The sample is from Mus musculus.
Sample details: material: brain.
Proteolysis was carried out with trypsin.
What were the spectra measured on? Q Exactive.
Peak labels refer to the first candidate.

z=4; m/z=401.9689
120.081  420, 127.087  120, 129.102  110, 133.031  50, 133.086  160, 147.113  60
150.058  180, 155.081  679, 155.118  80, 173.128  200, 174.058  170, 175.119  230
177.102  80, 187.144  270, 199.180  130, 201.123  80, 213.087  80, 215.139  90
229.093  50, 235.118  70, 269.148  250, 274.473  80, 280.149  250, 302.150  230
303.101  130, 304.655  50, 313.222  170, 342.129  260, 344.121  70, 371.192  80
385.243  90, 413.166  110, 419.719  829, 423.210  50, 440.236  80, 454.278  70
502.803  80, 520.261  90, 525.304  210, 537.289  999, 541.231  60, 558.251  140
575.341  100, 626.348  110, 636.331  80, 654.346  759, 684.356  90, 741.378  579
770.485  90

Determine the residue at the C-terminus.
Residue: arginine (R).

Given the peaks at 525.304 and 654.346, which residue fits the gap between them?
Difference 129.042, in line with glutamate (E) (residue mass 129.043).

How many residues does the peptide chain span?
The peptide has 14 residues.

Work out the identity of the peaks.
175.119 is y1 +R, 440.236 is y3 +QH, 537.289 is y4 +P, 269.148 is y4^2, 684.356 is y5 +F, 741.378 is y6 +G, 371.192 is y6^2, 419.719 is y7^2 +P, 280.149 is y7^3, 313.222 is b3 +KLA, 525.304 is b5 +PD, 654.346 is b6 +E, 423.210 is y3-NH3, 520.261 is y4-NH3, 636.331 is b6-H2O, 626.348 is a6, 127.087 is internal-PG-CO, 155.081 is internal-PG, 213.087 is internal-PD, 302.150 is internal-PGF, 342.129 is internal-PDE, 413.166 is internal-APDE, 120.081 is imm F

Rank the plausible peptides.
KLAPDELPGFPQHR
Assignment confidence: 0.99